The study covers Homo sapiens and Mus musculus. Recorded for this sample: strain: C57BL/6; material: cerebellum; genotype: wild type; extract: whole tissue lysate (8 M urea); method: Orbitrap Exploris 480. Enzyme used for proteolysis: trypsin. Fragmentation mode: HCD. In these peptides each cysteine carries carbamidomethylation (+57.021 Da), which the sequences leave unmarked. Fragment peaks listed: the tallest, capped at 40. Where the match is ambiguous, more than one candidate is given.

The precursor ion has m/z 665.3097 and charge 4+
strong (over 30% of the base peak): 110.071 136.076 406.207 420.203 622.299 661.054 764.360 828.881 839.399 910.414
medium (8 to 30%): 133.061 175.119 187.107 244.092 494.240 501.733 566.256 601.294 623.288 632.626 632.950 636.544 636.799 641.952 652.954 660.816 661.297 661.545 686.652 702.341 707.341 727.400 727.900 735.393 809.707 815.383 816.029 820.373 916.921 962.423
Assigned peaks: y1 +R = 175.119, y4 +SMT = 494.240, y5 +Q = 622.299, y11++ = 707.341, y12++ +N = 764.360, y13++ +E = 828.881, y14++ +Y = 910.414, y16+++ +TH = 686.652, y19+++ +TRE = 815.383, b5 = 601.294, b6 +T = 702.341, b7 +H = 839.399, b7++ = 420.203, b8++ +Y = 501.733, b9++ +E = 566.256, b15++ = 962.423, b15+++ = 641.952, y13-NH3++ = 820.373, a2 = 187.107, precursor-NH3++++ = 661.054, internal-EN = 244.092, H immonium = 110.071, Y immonium = 136.076
Candidates, best first:
1) DVTRETHYENYRAQCIQSMTR - very strong
Modified residues: only the fixed ones; Mass error: +0.8 ppm; Intensity explained: 72%; Cleavages seen: 11 of 20; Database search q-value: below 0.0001; Order not fixed by the main ion series: D1-V2, T3-E5, Y11-C15, S18-T20